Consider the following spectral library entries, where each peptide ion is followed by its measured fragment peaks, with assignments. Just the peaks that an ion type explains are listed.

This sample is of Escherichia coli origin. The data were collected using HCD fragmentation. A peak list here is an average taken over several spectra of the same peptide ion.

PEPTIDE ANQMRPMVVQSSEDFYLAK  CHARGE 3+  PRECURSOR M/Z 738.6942
120.081, int 46 "immonium F"
129.102, int 40 "y1-H2O+"
130.087, int 16 "y1-NH3+"
136.076, int 45 "immonium Y"
147.113, int 32 "y1+"
169.061, int 14 "b2-NH3+"
186.087, int 22 "b2+"
198.088, int 7 "int QS-H2O"
200.140, int 10 "y2-H2O+"
201.106, int 10 "int PM-CO"
201.124, int 10 "y2-NH3+"
216.098, int 8 "int QS"
218.150, int 33 "y2+"
228.135, int 25 "int VQ"
229.101, int 15 "int PM"
249.160, int 18 "int YL-CO"
277.155, int 13 "int YL"
311.139, int 8 "int FY"
314.146, int 12 "b3+"
328.169, int 11 "int PMV"
331.234, int 29 "y3+"
332.109, int 8 "int SED"
415.193, int 12 "b7++"
419.141, int 7 "int SSED"
426.167, int 9 "int DFY"
464.729, int 25 "b8++"
494.298, int 22 "y4+"
514.264, int 9 "b9++"
584.262, int 7 "b5-NH3+"
585.277, int 15 "y10-H2O++"
601.288, int 25 "b5+"
641.367, int 24 "y5+"
756.393, int 24 "y6+"
801.386, int 11 "a7+"
812.354, int 10 "b7-NH3+"
829.384, int 48 "b7+"
885.436, int 24 "y7+"
900.455, int 49 "a8+"
911.424, int 18 "b8-NH3+"
928.450, int 100 "b8+"
950.969, int 7 "y16++"
972.467, int 34 "y8+"
999.523, int 34 "a9+"
1014.999, int 7 "y17++"
1027.518, int 56 "b9+"
1059.499, int 71 "y9+"
1155.578, int 11 "b10+"
1169.548, int 8 "y10-H2O+"
1170.535, int 27 "y10-NH3+"
1187.558, int 21 "y10+"
1286.625, int 9 "y11+"
Conf.: 0.99

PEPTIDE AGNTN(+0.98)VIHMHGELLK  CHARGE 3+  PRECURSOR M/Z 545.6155
101.071, int 12 "a2+"
110.072, int 12 "immonium H"
129.066, int 29 "b2+"
129.102, int 100 "y1-H2O+"
130.087, int 20 "y1-NH3+"
147.113, int 28 "y1+"
172.072, int 6 "int GN"
188.103, int 3 "int NT-CO"
216.097, int 5 "int NT"
243.109, int 4 "b3+"
251.152, int 5 "int IH"
260.198, int 16 "y2+"
316.149, int 3 "int TN(+0.98)V"
326.142, int 4 "b4-H2O+"
373.282, int 7 "y3+"
414.226, int 4 "y7++"
482.755, int 26 "y8++"
539.297, int 15 "y9++"
559.344, int 6 "y5+"
588.829, int 12 "y10++"
646.345, int 17 "y11++"
696.403, int 18 "y6+"
696.873, int 21 "y12++"
745.381, int 6 "y13-NH3++"
753.891, int 4 "y13++"
773.398, int 6 "y14-H2O++"
773.894, int 13 "y14-NH3++"
782.395, int 5 "y14++"
827.445, int 14 "y7+"
964.505, int 20 "y8+"
1077.587, int 7 "y9+"
Conf.: 0.99

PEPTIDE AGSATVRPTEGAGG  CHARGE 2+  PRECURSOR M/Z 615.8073
101.071, int 13 "a2+"
129.066, int 51 "b2+"
133.061, int 100 "y2+"
198.087, int 51 "b3-H2O+"
204.098, int 15 "y3+"
216.098, int 33 "b3+"
269.125, int 36 "b4-H2O+"
505.257, int 23 "b11-H2O++"
514.261, int 16 "b11++"
588.264, int 22 "y7+"
606.800, int 15 "parent-H2O++"
643.352, int 44 "b7+"
744.363, int 74 "y8+"
843.431, int 52 "y9+"
944.480, int 100 "y10+"
970.489, int 30 "b10+"
1015.512, int 25 "y11+"
1070.549, int 10 "a12+"
1098.549, int 23 "b12+"
Conf.: 0.99